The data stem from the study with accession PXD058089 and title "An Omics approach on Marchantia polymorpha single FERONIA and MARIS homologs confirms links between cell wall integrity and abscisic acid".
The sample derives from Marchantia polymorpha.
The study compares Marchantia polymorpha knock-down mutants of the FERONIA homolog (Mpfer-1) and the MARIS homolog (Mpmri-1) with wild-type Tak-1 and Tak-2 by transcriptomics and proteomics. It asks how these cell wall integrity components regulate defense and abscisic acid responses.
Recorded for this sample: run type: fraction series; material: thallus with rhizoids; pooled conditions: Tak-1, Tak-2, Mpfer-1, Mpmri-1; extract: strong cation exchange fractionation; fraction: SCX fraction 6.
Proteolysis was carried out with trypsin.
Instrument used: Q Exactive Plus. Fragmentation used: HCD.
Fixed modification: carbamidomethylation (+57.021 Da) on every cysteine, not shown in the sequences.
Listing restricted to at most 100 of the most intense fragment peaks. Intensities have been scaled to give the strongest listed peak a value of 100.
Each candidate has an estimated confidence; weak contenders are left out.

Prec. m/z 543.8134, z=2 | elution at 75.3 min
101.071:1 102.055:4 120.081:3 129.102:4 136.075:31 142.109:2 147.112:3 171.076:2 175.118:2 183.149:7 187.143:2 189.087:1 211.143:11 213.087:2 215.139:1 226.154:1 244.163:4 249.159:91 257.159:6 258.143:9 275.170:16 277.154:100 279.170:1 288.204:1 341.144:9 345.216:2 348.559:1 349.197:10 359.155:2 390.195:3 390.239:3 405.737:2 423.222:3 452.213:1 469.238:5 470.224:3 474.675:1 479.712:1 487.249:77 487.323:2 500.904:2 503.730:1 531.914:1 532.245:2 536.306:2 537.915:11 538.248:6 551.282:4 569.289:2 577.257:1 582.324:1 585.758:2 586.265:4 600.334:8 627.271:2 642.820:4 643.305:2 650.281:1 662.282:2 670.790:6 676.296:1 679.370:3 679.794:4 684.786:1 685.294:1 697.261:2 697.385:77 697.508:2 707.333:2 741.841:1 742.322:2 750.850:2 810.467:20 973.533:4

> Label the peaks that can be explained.
101.07	imm(Q)
129.10	y1-18
136.08	imm(Y)
147.11	y1
183.15	int(IP-28)
211.14	int(IP)
213.09	int(PD)
249.16	a2
257.16	y2-18
258.14	y2-17
275.17	y2
277.15	b2
341.14	int(PDQ)
349.20	y6(2+)
390.20	y3
390.24	b3
405.74	y7(2+)
423.22	int(PLPD)
469.24	y4-18
470.22	y4-17
487.25	y4
551.28	int(PLPDQ)
582.32	y5-18
600.33	y5
679.37	y6-18
697.39	y6
810.47	y7
973.53	y8

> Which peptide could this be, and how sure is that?
IYIPLPDQK
Posterior probability: 99%
Other contenders: none in contention